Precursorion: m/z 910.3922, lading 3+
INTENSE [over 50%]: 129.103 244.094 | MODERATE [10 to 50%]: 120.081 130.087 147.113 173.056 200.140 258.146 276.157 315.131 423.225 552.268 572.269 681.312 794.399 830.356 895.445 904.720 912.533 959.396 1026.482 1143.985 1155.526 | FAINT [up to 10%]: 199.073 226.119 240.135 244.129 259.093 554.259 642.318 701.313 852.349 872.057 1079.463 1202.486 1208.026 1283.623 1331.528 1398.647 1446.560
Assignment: DGAAKEEEENEEDKEMTLEEFEK, probability 99%
Mods: none | Elemental formula: C112H173N27O50S | Precursor mass error: +0.1 ppm | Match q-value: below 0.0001 | Measured neutral mass: 2728.155 Da | Order not fixed by the main ion series: N10-E11
Assigned peaks:
147.113 y1
276.157 y2
423.225 y3
552.268 y4
681.312 y5
794.399 y6
895.445 y7
1026.482 y8
1155.526 y9
1283.623 y10
642.318 y10++
1398.647 y11
1079.463 y17++
1143.985 y18++
1208.026 y19++
872.057 y22+++
173.056 b2
244.094 b3
315.131 b4
572.269 b6
701.313 b7
830.356 b8
959.396 b9
1202.486 b11
1331.528 b12
1446.560 b13
852.349 b15++
129.103 y1-H2O
130.087 y1-NH3
258.146 y2-H2O
554.259 b6-H2O
904.720 precursor-NH3+++
200.140 internal-AK
244.129 internal-DK
259.093 internal-EE
120.081 imm F

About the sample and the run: The proteins had been digested by trypsin. Fragmentation was carried out by HCD.